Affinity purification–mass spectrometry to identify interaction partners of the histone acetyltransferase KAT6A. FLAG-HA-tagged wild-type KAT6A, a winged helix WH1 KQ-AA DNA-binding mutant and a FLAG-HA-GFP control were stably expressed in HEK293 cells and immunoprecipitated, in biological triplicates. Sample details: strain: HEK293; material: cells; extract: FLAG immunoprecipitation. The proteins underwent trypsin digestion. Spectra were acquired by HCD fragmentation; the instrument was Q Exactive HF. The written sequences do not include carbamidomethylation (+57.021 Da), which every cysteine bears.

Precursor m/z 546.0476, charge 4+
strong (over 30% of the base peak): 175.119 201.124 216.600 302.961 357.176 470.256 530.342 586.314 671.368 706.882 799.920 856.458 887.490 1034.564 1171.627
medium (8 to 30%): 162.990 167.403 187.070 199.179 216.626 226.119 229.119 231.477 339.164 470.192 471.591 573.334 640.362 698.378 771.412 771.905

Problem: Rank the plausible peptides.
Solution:
- (ac)-AKDILGEAGLHFDELNKLR (85%)
- AK(ac)DILGEAGLHFDELNKLR (15%)
These differ only in where the modification sits.

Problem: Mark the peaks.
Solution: 175.119 y1, 187.070 int(GE), 201.124 int(DI-CO), 229.119 int(DI), 339.164 b3-H2O, 357.176 b3, 470.256 b4, 471.591 y12+++, 530.342 y4, 586.314 y9++, 640.362 b6, 671.368 y11++, 698.378 y12-NH3++, 706.882 y12++, 771.412 y13++, 799.920 y14++, 856.458 y15++, 887.490 y7, 1034.564 y8, 1171.627 y9

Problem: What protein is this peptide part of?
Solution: Intraflagellar transport protein 20 homolog (IFT20, Q8IY31), residues 2 to 20.

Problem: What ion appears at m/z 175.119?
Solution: m/z: 175.119 | Ion: y1 | Description: the last residue (R), charge 1+

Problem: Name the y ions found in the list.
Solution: y1, y4, y7, y8, y9, y11, y12, y13, y14 and y15.